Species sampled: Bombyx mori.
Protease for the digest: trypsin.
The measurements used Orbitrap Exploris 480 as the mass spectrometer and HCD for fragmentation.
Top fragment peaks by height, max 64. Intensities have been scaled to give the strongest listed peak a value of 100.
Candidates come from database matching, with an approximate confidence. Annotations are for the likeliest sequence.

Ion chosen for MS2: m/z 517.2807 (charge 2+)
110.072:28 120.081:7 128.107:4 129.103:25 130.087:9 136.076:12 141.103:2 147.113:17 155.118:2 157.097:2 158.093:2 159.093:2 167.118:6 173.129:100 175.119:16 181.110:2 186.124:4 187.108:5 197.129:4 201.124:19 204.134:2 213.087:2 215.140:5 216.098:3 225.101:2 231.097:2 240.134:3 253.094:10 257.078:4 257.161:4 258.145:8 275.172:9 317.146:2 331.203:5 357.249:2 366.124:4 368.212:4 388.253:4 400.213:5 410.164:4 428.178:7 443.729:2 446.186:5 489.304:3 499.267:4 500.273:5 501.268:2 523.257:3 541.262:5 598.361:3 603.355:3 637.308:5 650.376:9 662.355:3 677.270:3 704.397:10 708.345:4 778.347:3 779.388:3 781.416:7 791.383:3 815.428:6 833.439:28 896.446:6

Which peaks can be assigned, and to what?
129.10 y1-H2O; 130.09 y1-NH3; 147.11 y1; 173.13 a2; 197.13 int. TI-H2O; 201.12 b2; 213.09 int. ET-H2O; 215.14 int. TI; 216.10 int. TN; 231.10 int. ET; 257.16 y2-H2O; 258.15 y2-NH3; 275.17 y2; 317.15 int. TNT; 388.25 y3; 489.30 y4; 704.40 y6; 815.43 y7-H2O; 833.44 y7

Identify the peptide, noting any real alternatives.
1) TVETNTIQK 99%